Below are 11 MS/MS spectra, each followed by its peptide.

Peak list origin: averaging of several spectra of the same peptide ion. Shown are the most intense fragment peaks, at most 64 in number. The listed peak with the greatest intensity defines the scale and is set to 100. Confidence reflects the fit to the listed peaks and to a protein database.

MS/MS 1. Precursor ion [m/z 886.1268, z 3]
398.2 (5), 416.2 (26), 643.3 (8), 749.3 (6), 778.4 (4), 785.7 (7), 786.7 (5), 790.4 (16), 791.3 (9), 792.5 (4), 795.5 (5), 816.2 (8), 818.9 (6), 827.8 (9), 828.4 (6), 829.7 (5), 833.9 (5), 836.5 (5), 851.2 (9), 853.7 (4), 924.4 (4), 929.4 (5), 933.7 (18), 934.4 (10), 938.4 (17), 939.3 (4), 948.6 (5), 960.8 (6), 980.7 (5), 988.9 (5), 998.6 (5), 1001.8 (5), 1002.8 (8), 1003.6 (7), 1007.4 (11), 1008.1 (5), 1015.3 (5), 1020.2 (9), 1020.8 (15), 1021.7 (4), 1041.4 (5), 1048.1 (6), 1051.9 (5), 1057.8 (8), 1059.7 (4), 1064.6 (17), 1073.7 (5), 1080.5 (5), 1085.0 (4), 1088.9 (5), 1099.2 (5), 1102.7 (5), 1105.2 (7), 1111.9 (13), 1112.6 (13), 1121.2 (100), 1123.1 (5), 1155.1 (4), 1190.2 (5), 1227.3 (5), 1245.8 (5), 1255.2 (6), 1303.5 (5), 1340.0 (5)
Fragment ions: y4+ at 416.2; y6+ +NI at 643.3; y7+ +F at 790.4; b8+ at 938.4; b15++ at 827.8; b17++ +VL at 934.4; b19++ +FN at 1064.6; b20++ +I at 1121.2; y4-H2O+ at 398.2; b18++ or y19-H2O++ at 1007.4; y7+ 13C at 791.3; b8+ 13C at 939.3
Hits:
- KGYYIVDVPFDGTQAVLFNIPDGK	probable, 90%
Calculated monoisotopic mass: 2655.3585 Da
Matched intensity: 42%
From protein: Probable glutamate--tRNA ligase, cytoplasmic (gus1, O13775)
Location: 684-707

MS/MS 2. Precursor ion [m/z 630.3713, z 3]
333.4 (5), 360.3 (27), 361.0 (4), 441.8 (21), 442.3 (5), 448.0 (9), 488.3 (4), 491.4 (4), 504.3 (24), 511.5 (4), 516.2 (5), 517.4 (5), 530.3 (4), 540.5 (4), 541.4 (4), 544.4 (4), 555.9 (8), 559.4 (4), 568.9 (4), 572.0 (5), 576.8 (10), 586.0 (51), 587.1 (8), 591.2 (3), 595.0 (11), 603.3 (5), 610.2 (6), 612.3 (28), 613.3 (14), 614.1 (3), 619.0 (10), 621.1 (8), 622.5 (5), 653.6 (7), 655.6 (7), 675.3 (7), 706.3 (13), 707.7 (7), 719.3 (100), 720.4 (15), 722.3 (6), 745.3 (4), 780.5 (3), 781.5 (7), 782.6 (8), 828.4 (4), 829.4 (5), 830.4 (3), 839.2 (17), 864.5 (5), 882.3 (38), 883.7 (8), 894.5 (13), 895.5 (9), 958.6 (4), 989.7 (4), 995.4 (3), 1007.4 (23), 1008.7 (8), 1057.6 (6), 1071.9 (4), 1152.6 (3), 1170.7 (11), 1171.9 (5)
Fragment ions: y7+ at 719.3; y7++ at 360.3; y8+ +Y at 882.3; y8++ at 441.8; y9+ +L at 995.4; y11++ +QL at 619.0; y12++ +L at 675.3; y14++ +TL at 782.6; y15++ +L at 839.2; b7+ at 781.5; b8+ +L at 894.5; b9++ +L at 504.3; b10+ +Y at 1170.7; b10++ at 586.0; b15++ at 828.4; b10-H2O+ at 1152.6; b10-H2O++ at 576.8; b8++ or y4+ at 448.0; y7+ 13C at 720.4; b8+ 13C at 895.5
Hits:
- LVLTLLQLLYPSSDVSK	confident, 99%
Calculated monoisotopic mass: 1888.0921 Da
Matched intensity: 58%
From protein: Intermembrane lipid transfer protein vps1302 (vps1302, O42926)
Location: 2558-2574

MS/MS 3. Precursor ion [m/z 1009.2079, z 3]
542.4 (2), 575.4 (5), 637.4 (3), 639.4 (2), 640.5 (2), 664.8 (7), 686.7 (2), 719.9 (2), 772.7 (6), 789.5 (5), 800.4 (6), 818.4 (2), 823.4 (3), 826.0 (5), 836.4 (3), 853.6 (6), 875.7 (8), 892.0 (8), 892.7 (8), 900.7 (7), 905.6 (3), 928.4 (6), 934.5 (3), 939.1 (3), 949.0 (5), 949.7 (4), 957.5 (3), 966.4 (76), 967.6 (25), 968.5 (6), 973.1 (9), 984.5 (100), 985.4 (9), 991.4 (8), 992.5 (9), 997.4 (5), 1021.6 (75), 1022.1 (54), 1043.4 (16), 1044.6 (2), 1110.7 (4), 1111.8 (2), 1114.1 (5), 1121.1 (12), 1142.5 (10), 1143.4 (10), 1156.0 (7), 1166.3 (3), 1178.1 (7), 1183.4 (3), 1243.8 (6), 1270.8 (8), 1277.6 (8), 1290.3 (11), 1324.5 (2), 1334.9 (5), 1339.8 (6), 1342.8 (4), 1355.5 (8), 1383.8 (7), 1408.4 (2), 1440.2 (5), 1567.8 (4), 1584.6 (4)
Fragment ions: y9+ at 900.7; y12+ +EDV at 1243.8; y18++ at 973.1; y19++ +P at 1021.6; y22++ +ISL at 1178.1; y25++ +LSE at 1342.8; b5+ at 542.4; b9+ at 984.5; b12+ +PPV at 1277.6; b16++ at 892.0; b21++ at 1156.0; b27++ at 1440.2; y13-NH3+ at 1339.8; b9-H2O+ at 966.4; b9-H2O+ 13C at 967.6; b9+ 13C at 985.4
Hits:
- NQVLSEISLPPVNYDIEDVQGSAVVVLK	probable, 90%
Calculated monoisotopic mass: 3024.6019 Da
Matched intensity: 54%
From protein: Mitochondrial acidic protein mam33 (SPBC776.07, O94675)
Location: 74-101

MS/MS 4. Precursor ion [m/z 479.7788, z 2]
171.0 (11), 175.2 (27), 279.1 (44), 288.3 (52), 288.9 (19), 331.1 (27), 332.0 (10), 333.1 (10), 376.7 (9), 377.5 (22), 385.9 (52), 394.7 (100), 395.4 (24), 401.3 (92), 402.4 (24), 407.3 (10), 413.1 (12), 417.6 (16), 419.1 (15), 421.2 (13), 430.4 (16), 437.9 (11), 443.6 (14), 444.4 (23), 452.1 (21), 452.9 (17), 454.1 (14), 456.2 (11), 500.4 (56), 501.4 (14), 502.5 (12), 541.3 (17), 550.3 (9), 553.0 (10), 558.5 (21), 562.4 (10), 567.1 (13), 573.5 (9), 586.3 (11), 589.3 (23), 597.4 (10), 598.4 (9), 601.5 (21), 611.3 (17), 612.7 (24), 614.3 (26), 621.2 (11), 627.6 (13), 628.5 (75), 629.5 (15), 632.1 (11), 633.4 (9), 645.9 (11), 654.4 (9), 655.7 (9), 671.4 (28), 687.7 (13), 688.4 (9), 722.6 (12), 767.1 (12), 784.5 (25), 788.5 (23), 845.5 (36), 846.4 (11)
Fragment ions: y1+ +R at 175.2; y2+ +L at 288.3; y3+ +L at 401.3; y4+ +V at 500.4; y5+ +Q at 628.5; y6+ +C(cam) at 788.5; y6++ at 394.7; y7+ +G at 845.5; b3+ +LGC(cam) at 331.1; b6+ +QVL at 671.4; b7+ +L at 784.5; b5-NH3+ at 541.3; b6-NH3+ at 654.4; y3+ 13C at 402.4; y4+ 13C at 501.4; y5+ 13C at 629.5; y7+ 13C at 846.4
Hits:
- LGC(cam)QVLLR	confident, 99%
Calculated monoisotopic mass: 957.5430 Da
Matched intensity: 46%
From protein: Heme A synthase-mitochondrial ferredoxin fusion protein (etp1, Q10361)
Location: 585-592

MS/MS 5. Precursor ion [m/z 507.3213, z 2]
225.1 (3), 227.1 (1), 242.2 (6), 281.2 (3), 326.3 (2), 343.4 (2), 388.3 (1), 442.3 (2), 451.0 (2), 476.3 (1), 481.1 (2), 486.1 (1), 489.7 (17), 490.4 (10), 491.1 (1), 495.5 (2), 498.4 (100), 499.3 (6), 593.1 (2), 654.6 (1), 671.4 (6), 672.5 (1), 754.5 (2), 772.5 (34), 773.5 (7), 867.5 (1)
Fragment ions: y3+ +QLK at 388.3; y6+ +GLI at 671.4; y7+ +T at 772.5; b2-NH3+ at 225.1; b5-H2O+ at 495.5; precursor-H2O++ at 498.4; y6+ 13C at 672.5; y7+ 13C at 773.5
Hits:
- LQTGLIQLK	confident, 99%
Calculated monoisotopic mass: 1012.6281 Da
Matched intensity: 72%
From protein: NuA4 acetyltransferase complex subunit Tra2 (tra2, Q10064)
Location: 3403-3411

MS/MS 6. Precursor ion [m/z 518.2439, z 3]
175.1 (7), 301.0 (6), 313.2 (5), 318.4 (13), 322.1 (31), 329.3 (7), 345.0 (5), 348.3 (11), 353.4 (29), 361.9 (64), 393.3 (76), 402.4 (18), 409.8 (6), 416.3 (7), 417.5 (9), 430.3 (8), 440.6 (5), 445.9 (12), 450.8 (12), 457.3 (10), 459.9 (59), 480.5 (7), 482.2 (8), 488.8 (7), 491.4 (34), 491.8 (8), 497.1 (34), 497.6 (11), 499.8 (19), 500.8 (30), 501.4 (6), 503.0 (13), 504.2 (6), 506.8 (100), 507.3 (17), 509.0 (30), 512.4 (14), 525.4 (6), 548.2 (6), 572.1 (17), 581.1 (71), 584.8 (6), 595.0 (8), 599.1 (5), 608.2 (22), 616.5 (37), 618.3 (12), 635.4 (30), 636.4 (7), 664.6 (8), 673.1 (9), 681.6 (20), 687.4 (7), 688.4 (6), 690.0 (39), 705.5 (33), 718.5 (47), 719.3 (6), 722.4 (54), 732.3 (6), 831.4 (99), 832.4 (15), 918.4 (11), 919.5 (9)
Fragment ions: y1+ +R at 175.1; y2+ +M(ox) at 322.1; y3+ +A at 393.3; y5+ +NQ at 635.4; y5++ at 318.4; y6+ +S at 722.4; y6++ at 361.9; y9++ +TGI at 497.1; b3+ +Q(pyro)VH at 348.3; b7+ at 718.5; b8+ +I at 831.4; b8++ at 416.3; b9+ +S at 918.4; b9++ at 459.9; b11++ +NQ at 581.1; b12++ +A at 616.5; b13++ +M(ox) at 690.0; y5-NH3+ at 618.3; b9-H2O++ at 450.8; b11-H2O++ at 572.1; precursor-H2O+++ at 512.4; y5+ 13C at 636.4; b8+ 13C at 832.4
Hits:
- Q(pyro)VHPDTGISNQAM(ox)R	confident, 99%
Calculated monoisotopic mass: 1551.7100 Da
Matched intensity: 57%
From protein: Histone H2B-alpha (htb1, P04913)
Location: 47-60

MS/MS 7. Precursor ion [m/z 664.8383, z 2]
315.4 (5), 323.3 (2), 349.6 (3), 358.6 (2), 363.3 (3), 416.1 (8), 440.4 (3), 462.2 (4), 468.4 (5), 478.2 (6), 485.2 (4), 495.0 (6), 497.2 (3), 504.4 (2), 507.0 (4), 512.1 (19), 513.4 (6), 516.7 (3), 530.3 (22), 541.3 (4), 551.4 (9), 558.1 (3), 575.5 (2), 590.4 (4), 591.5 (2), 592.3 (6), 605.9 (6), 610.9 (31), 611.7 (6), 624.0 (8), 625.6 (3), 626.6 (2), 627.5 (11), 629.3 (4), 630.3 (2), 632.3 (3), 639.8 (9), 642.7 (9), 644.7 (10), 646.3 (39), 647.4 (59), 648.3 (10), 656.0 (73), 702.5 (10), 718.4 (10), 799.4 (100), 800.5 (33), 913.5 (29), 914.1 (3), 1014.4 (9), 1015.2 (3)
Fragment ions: y3+ +SEK at 363.3; y6+ +PLE at 702.5; y7+ +P at 799.4; y8+ +N at 913.5; y9+ +T at 1014.4; b4+ at 416.1; b5+ +N at 530.3; b6+ +P at 627.5; b5-H2O+ at 512.1; b5-NH3+ at 513.4; precursor-H2O++ at 656.0; y7+ 13C at 800.5
Hits:
- SNLTNPPLESEK	probable, 90%
Calculated monoisotopic mass: 1327.6620 Da
Matched intensity: 52%
From protein: AN1-type zinc finger protein C1271.05c (SPBC1271.05c, O94338)
Location: 122-133

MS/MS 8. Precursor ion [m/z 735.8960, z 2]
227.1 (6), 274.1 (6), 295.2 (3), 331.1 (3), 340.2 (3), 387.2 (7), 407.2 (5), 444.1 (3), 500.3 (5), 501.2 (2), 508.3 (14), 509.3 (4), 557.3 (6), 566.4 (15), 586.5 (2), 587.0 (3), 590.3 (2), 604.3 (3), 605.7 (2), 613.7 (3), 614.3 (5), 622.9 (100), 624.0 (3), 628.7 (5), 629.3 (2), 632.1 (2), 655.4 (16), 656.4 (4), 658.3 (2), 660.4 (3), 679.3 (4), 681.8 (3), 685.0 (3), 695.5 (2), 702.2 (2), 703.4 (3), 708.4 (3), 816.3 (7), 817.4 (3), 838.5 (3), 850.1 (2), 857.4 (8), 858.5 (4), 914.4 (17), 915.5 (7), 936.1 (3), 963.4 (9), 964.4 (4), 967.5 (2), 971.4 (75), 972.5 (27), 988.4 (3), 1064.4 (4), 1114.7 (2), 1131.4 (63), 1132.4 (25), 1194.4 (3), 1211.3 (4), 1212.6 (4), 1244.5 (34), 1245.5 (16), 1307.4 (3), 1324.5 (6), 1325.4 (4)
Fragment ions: y3+ +FLK at 407.2; y4+ +T at 508.3; y5+ +F at 655.4; y7+ +MA at 857.4; y8+ +G at 914.4; y9+ +G at 971.4; y10+ +C(cam) at 1131.4; y10++ at 566.4; y11+ +I at 1244.5; y11++ at 622.9; y12++ +I at 679.3; b2+ +LI at 227.1; b3+ +I at 340.2; b4+ +C(cam) at 500.3; b5+ +G at 557.3; b6+ +G at 614.3; b8+ +MA at 816.3; b9+ +F at 963.4; b10+ +T at 1064.4; b12+ +FL at 1324.5; y6-H2O+ at 708.4; y4+ 13C at 509.3; y5+ 13C at 656.4; b8+ 13C at 817.4; y7+ 13C at 858.5; y8+ 13C at 915.5; b9+ 13C at 964.4; y9+ 13C at 972.5; y10+ 13C at 1132.4; y11+ 13C at 1245.5; b12+ 13C at 1325.4
Hits:
- LIIC(cam)GGMAFTFLK	confident, 99%
Calculated monoisotopic mass: 1469.7775 Da
Matched intensity: 84%
From protein: Phosphoglycerate kinase (pgk1, O60101)
Location: 231-243

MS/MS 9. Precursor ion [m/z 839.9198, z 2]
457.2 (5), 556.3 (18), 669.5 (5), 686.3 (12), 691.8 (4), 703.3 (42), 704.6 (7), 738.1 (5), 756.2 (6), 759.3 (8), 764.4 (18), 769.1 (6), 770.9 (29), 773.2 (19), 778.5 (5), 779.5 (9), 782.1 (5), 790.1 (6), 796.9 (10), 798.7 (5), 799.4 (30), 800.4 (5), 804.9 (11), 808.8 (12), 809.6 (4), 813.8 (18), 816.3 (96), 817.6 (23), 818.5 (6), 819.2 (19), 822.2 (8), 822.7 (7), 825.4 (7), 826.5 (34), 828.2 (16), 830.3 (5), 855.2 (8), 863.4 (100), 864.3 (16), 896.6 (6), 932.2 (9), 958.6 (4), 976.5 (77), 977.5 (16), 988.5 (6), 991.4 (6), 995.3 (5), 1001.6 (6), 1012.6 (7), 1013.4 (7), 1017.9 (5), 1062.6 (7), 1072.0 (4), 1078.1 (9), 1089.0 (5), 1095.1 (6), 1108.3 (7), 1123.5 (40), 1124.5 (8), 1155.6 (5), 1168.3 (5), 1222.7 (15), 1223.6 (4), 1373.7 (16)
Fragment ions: y8+ at 863.4; y9+ +L at 976.5; y10+ +F at 1123.5; y11+ +V at 1222.7; b4+ at 457.2; b5+ +V at 556.3; b6+ +F at 703.3; b7+ +L at 816.3; b9+ +PV at 1012.6; b12+ +DFV at 1373.7; b6-NH3+ at 686.3; b7-NH3+ at 799.4; b7-NH3+ 13C at 800.4; y8+ 13C at 864.3; y9+ 13C at 977.5; y10+ 13C at 1124.5; y11+ 13C at 1223.6
Hits:
- NNVEVFLPVDFVTAD	probable, 90%
Calculated monoisotopic mass: 1677.8250 Da
Matched intensity: 54%
From protein: Phosphoglycerate kinase (pgk1, O60101)
Location: 273-287

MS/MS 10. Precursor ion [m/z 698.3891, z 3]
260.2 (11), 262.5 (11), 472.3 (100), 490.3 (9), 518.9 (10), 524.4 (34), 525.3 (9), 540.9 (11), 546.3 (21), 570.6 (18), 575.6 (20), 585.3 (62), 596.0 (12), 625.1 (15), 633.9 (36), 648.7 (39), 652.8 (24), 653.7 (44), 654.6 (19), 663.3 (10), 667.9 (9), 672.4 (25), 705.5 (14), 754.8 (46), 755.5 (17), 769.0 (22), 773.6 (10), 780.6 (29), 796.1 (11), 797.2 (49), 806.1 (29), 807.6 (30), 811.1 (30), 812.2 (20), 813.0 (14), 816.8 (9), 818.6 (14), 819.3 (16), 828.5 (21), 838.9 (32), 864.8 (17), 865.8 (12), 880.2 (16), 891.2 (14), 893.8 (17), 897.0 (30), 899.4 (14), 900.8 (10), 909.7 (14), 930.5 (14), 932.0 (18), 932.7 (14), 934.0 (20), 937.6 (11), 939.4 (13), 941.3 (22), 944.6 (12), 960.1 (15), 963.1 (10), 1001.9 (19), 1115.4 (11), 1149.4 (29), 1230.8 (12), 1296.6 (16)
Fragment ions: y2+ +LK at 260.2; y4+ +PD at 472.3; y5+ +I at 585.3; y7+ +IV at 797.2; y8+ +F at 944.6; y10+ +NG at 1115.4; y12++ +PL at 663.3; y17++ at 941.3; b11+ at 1149.4; b11++ at 575.6; b12+ +F at 1296.6; b12++ at 648.7; b13++ +I at 705.5; b14++ +V at 754.8; b15++ +I at 811.1
Hits:
- IVVEDPDPLNGFIVIPDLK	confident, 99%
Calculated monoisotopic mass: 2092.1456 Da
Matched intensity: 35%
From protein: m7GpppX diphosphatase (nhm1, Q9P7C9)
Location: 156-174

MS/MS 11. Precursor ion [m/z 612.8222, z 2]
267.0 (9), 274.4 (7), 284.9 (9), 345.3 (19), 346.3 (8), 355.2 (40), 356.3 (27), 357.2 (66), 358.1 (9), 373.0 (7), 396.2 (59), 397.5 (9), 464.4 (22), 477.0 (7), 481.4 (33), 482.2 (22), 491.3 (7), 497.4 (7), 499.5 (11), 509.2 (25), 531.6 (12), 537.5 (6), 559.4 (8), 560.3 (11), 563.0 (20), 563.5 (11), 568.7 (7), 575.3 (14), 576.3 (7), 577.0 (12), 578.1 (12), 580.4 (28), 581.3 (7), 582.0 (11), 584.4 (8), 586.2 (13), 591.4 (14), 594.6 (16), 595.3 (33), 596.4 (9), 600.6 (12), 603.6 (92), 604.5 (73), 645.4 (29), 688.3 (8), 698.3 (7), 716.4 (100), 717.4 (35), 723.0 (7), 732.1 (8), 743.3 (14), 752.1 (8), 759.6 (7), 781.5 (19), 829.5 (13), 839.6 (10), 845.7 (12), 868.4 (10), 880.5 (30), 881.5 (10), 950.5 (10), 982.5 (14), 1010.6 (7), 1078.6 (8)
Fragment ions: y3+ +PTK at 345.3; y5+ +YH at 645.4; y6+ +A at 716.4; y7+ +I at 829.5; b4+ at 396.2; b5+ +I at 509.2; b6+ +A at 580.4; b7+ +Y at 743.3; b8+ +H at 880.5; b10+ +PT at 1078.6; y6-H2O+ at 698.3; y9-H2O+ at 982.5; b5-H2O+ at 491.3; precursor-H2O++ at 603.6; b6+ 13C at 581.3; y6+ 13C at 717.4; b8+ 13C at 881.5
Hits:
- Q(pyro)INGIAYHPTK	confident, 99%
Calculated monoisotopic mass: 1223.6299 Da
Matched intensity: 41%
From protein: Protein cft1 (cft1, O74733)
Location: 1026-1036

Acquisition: The material is from Schizosaccharomyces pombe. Fragmentation: CID. Expect fragment mass errors of up to 0.5 m/z.